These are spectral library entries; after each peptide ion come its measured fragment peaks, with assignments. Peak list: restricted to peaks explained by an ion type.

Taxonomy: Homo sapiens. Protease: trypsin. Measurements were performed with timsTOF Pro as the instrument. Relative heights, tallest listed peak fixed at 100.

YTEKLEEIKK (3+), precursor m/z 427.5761
BEGIN PEAKS
237.124: 25 <a2>,
421.899: 15 <precursor-NH3^3+>,
444.279: 15 <y7^2+>,
444.779: 15 <y7^2+ isotope>,
499.803: 23 <y8-H2O^2+>,
500.273: 25 <internal EKLE>,
500.302: 24 <y4-NH3>,
517.337: 41 <y4>,
550.824: 15 <y9-NH3^2+>,
559.334: 54 <y9^2+>,
646.379: 26 <y5>,
742.438: 22 <y6-NH3>,
759.461: 100 <y6>,
887.554: 42 <y7>
END PEAKS
Chance of being right: 0.99

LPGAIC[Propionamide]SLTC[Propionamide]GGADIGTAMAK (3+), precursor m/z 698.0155
BEGIN PEAKS
311.208: 21 <a4>,
339.204: 19 <b4>,
521.275: 15 <y5>,
578.293: 100 <y6>,
626.338: 33 <b6>,
691.380: 49 <y7>,
695.349: 15 <b7-H2O>,
713.365: 28 <b7>,
806.400: 40 <y8>,
826.436: 18 <b8>,
909.496: 27 <b9-H2O>,
927.502: 39 <b9>,
934.468: 33 <y10>,
991.500: 28 <y11>
END PEAKS
Chance of being right: 0.99